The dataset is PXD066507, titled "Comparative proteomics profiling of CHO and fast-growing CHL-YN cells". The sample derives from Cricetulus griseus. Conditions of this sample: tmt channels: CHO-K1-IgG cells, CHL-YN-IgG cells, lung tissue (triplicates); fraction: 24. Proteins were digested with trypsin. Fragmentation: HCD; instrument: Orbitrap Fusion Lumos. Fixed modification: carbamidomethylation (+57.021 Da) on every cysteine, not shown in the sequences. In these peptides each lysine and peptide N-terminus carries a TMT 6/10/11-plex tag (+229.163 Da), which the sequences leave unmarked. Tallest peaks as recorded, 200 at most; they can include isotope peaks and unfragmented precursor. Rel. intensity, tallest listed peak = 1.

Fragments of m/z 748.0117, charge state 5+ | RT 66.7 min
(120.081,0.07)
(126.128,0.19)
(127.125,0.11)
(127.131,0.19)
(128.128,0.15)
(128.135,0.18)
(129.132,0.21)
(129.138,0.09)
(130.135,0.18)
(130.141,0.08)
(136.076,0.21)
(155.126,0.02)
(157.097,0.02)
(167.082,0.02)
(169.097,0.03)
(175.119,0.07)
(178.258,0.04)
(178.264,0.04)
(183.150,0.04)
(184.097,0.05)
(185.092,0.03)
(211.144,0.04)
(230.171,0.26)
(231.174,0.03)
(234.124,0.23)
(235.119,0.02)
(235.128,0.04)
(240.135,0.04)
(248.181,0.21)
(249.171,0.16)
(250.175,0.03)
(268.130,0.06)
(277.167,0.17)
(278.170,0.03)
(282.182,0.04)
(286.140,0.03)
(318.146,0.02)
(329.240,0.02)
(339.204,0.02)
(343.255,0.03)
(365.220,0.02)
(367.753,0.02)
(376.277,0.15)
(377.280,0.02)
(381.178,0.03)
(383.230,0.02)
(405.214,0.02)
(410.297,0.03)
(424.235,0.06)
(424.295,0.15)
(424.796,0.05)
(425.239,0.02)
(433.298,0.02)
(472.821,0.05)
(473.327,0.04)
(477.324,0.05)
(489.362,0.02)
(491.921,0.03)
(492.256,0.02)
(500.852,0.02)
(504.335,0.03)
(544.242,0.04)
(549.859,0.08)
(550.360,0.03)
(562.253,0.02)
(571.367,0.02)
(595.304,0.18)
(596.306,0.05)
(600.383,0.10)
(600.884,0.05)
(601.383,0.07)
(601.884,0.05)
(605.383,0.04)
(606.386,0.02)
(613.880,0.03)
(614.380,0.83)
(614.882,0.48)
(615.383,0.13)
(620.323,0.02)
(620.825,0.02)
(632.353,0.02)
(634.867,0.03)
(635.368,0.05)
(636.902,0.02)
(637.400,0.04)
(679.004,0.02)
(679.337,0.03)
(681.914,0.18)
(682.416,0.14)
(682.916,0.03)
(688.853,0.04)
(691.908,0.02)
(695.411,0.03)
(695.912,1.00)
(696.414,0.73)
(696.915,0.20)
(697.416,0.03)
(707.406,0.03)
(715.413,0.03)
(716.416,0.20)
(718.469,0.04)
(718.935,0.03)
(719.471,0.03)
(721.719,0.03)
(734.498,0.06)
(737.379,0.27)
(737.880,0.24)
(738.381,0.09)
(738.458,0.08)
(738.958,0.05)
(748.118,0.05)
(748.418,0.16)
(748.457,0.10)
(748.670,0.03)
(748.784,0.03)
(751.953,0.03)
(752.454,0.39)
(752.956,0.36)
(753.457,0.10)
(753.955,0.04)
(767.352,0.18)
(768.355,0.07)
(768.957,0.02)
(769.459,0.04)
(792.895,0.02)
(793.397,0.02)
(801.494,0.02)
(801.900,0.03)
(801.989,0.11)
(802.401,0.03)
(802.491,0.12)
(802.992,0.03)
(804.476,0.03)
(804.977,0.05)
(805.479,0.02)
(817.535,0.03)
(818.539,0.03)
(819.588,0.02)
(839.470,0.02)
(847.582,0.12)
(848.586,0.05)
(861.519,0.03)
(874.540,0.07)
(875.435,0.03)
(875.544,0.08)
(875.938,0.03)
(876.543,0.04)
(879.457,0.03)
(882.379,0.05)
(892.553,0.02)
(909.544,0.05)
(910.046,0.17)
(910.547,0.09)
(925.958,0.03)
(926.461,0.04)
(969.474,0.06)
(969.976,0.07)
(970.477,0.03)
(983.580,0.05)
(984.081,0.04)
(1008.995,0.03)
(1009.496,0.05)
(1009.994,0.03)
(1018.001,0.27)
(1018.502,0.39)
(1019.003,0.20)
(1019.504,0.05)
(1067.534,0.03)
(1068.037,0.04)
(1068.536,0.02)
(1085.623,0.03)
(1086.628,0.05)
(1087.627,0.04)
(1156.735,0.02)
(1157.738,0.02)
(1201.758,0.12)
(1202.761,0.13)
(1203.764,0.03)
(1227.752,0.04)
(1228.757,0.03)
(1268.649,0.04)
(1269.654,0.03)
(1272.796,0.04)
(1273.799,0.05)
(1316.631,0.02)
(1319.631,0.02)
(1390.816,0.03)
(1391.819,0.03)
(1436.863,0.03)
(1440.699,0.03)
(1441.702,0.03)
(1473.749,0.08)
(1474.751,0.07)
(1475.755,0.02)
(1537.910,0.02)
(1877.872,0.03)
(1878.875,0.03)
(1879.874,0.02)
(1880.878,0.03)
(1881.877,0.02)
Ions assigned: 175.119 = y1, 595.304 = y4, 767.352 = y6, 882.379 = y7, 620.323 = y8(2+), 688.853 = y9(2+), 1473.749 = y10, 737.379 = y10(2+), 491.921 = y10(3+), 801.900 = y11(2+), 875.435 = y12(2+), 925.958 = y13(2+), 969.474 = y14(2+), 1018.001 = y15(2+), 679.004 = y15(3+), 1067.534 = y16(2+), 734.498 = b2, 367.753 = b2(2+), 847.582 = b3, 424.295 = b3(2+), 472.821 = b4(2+), 549.859 = b6(2+), 1227.752 = b7, 614.380 = b7(2+), 1390.816 = b8, 695.912 = b8(2+), 752.454 = b9(2+), 801.989 = b10(2+), 792.895 = y11-18(2+), 1008.995 = y15-18(2+), 1009.496 = y15-17(2+), 819.588 = a3, 157.097 = PS-28 internal, 167.082 = PS-18 internal, 183.150 = LP-28 internal, 185.092 = PS internal, 211.144 = LP internal, 235.119 = PH internal, 268.130 = PST-18 internal, 286.140 = PST internal, 365.220 = LPPG internal, 381.178 = PPGE internal, 383.230 = VVPS internal, 544.242 = PPGEY internal, 562.253 = PSTFE internal, 707.406 = PHKD internal, 879.457 = PHKDGD internal, 120.081 = imm. F, 136.076 = imm. Y, 230.171 = tag ion, 126.128 = reporter, 127.125 = reporter, 127.131 = reporter, 128.128 = reporter, 128.135 = reporter, 129.132 = reporter, 129.138 = reporter, 130.135 = reporter, 130.141 = reporter, 231.174 = tag ion iso1, 424.796 = b3(2+) iso1, 473.327 = b4(2+) iso1, 492.256 = y10(3+) iso1, 550.360 = b6(2+) iso1, 596.306 = y4 iso1, 614.882 = b7(2+) iso1, 615.383 = b7(2+) iso2, 620.825 = y8(2+) iso1, 679.337 = y15(3+) iso1, 696.414 = b8(2+) iso1, 696.915 = b8(2+) iso2, 697.416 = b8(2+) iso3, 737.880 = y10(2+) iso1, 738.381 = y10(2+) iso2, 752.956 = b9(2+) iso1, 753.457 = b9(2+) iso2, 753.955 = b9(2+) iso3, 768.355 = y6 iso1, 793.397 = y11-18(2+) iso1, 802.401 = y11(2+) iso1, 802.491 = b10(2+) iso1, 802.992 = b10(2+) iso2, 848.586 = b3 iso1, 875.938 = y12(2+) iso1, 926.461 = y13(2+) iso1, 969.976 = y14(2+) iso1, 970.477 = y14(2+) iso2, 1009.994 = y15-17(2+) iso1, 1018.502 = y15(2+) iso1, 1019.003 = y15(2+) iso2, 1019.504 = y15(2+) iso3, 1068.037 = y16(2+) iso1, 1068.536 = y16(2+) iso2, 1228.757 = b7 iso1, 1391.819 = b8 iso1, 1474.751 = y10 iso1, 1475.755 = y10 iso2
Peptide: FKLPPGEYIVVPSTFEPHKDGDFCIR
Match probability: 0.99
Modifications: only the fixed ones; Theoretical neutral mass: 3735.0103 Da; Error: +3.2 ppm; Cleavages seen: 20 of 25